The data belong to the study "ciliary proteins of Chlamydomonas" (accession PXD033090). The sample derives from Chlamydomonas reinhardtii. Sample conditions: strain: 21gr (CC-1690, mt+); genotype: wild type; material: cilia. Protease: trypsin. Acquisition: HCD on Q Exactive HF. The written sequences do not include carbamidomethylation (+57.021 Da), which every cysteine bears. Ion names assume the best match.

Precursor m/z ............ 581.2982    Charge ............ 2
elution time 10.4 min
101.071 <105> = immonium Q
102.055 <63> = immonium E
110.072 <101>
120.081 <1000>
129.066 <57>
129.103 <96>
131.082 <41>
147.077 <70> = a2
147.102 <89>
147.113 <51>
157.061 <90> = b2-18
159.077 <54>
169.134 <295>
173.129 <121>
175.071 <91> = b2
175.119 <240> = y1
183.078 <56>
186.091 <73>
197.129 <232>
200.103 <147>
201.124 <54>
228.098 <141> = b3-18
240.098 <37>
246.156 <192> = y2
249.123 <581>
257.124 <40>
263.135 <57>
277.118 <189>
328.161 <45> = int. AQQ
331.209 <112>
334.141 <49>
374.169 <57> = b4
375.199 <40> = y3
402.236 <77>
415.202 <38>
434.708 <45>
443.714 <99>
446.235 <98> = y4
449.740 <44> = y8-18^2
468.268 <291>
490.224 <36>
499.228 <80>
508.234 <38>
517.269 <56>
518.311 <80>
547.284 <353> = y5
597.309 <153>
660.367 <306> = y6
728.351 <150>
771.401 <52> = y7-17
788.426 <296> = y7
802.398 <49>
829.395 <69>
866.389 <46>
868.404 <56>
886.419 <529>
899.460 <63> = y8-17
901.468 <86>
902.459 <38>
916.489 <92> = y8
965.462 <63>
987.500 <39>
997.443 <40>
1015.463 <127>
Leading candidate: SSAQQITAEAR, near certain
Mods: none
Precursor mass error: +2.8 ppm
Matched intensity: 30%
Order not shown by the fragments: none
Another precursor seems to contribute: FEGTMEHGVR [z=2] - b2 = 277.118; y3 = 331.209; b3 = 334.141; y4 = 468.268; y5 = 597.309; y6 = 728.351; y7 = 829.395; y8 = 886.419; y9 = 1015.463